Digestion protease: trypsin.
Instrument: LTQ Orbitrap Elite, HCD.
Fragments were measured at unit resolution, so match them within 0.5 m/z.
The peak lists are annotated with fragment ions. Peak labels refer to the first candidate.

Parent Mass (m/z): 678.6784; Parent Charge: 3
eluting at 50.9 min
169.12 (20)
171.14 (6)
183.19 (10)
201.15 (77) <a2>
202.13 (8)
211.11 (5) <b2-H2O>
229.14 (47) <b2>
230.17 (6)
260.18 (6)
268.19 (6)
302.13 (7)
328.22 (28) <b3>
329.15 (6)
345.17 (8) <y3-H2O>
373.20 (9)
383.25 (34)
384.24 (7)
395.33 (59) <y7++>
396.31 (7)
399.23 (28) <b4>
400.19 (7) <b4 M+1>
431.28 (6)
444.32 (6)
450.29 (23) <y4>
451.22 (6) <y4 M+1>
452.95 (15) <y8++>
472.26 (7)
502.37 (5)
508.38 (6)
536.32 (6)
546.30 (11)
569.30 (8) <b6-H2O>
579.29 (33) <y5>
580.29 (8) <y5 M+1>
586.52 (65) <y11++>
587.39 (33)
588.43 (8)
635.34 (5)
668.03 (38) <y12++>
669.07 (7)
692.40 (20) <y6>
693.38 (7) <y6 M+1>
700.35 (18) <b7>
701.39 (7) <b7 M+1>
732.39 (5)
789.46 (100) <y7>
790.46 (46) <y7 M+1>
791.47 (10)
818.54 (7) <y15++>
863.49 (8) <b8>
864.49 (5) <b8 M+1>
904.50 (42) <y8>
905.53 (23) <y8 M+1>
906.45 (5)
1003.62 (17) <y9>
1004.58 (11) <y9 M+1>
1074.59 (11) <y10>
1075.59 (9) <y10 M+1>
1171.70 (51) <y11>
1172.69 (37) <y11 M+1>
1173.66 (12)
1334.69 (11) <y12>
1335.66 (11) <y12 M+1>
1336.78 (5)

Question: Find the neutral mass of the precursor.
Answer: 2033.013 Da, from (m/z − 1.00728) × 3.

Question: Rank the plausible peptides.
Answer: DIVAMGIYPAVDPLESTSR
Conf.: 0.99

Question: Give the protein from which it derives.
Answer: ATP synthase subunit beta (atpD, B8I579, Ruminiclostridium cellulolyticum), residues 328 to 346.